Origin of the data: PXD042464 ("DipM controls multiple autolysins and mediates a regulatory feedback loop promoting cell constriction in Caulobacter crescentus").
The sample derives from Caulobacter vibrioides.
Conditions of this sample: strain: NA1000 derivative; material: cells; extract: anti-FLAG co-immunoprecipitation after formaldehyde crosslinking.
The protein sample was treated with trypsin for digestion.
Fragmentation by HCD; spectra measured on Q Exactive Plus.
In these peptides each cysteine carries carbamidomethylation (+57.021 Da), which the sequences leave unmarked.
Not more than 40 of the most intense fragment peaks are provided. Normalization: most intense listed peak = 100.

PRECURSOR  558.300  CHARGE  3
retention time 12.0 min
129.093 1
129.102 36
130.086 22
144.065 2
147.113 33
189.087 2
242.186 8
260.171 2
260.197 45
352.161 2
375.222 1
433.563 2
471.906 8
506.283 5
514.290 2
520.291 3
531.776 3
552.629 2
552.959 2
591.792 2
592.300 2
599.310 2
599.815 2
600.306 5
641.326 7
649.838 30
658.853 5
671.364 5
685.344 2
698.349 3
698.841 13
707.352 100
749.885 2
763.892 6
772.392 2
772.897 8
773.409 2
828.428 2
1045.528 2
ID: DTGELRRPHHVDLK
P(correct): 90%
Alternatives: none
PTMs: none | Explained intensity: 85% | Protein: Large ribosomal subunit protein bL32 (rpmF, B8GW65) | Protein positions: 32-45 | Species: Caulobacter vibrioides | Order not fixed by the main ion series: D1-R7, P8-H9
Ions assigned: y1-H2O+ 129.102, y1-NH3+ 130.086, y1+ 147.113, a2+ 189.087, y2-H2O+ 242.186, y2+ 260.197, HVD internal 352.161, y3+ 375.222, b9++ 531.776, precursor-NH3+++ 552.629, precursor-NH3+++ M+1 552.959, b10-NH3++ 591.792, b10++ 600.306, b11-NH3++ 641.326, b11++ 649.838, b12-H2O++ 698.349, b12-NH3++ 698.841, b12++ 707.352, b13++ 763.892, b7+ 828.428